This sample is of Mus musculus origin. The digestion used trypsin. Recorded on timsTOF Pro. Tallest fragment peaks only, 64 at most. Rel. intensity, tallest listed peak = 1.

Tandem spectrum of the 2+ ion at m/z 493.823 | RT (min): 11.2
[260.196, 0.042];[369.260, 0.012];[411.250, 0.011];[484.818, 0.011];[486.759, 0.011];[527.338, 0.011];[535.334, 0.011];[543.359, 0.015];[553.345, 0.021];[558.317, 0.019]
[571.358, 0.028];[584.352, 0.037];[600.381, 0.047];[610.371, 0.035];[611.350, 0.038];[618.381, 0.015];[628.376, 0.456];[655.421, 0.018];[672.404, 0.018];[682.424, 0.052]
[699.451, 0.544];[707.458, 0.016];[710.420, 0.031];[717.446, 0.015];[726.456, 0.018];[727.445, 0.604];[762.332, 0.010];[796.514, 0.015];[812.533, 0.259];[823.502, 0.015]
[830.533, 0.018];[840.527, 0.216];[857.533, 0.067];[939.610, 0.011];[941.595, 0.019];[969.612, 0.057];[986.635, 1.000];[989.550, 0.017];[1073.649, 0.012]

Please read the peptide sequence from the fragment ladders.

The precursor, m/z 493.823 with charge state 2+, has neutral mass 985.631 Da.

Reading from the C-terminal end, the y series starts at water plus a proton (19.018):
y2 260.196: +241.178 = a mass that would fit K + L/I
y ion 618.381: +358.185 = a gap, left open
y ion 717.446: +99.065 = V
y ion 830.533: +113.087 = L/I
Mass difference, last y ion to MH+: 156.11 = R

b ladder, read from the N-terminal end, beginning with a proton (1.007):
b ion 369.260: +368.253 = a gap, left open
b ion 571.358: +202.098 = maybe T + T
b ion 628.376: +57.018 = G
b ion 727.445: +99.069 = V
b ion 840.527: +113.082 = L/I
From: last b ion; to: whole peptide (MH+ - H2O); difference: 128.10 = K

The steps fix RLV[202.098 Da]GVLK, where a mass stands for residues that they leave open. I and L are not distinguished.

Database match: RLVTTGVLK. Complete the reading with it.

Gap 202.098 -> TT (202.095)
The whole peptide comes to 985.628 Da, against 985.631 measured.

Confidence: confident
Fragment matches: 260.196 -> y2; 369.260 -> b3; 484.818 -> p-18^2; 543.359 -> a5; 553.345 -> b5-18; 571.358 -> b5; 600.381 -> a6; 610.371 -> b6-18; 611.350 -> b6-17; 618.381 -> y6; 628.376 -> b6; 699.451 -> a7; 710.420 -> b7-17; 717.446 -> y7; 727.445 -> b7; 812.533 -> a8; 823.502 -> b8-17; 830.533 -> y8; 840.527 -> b8; 986.635 -> p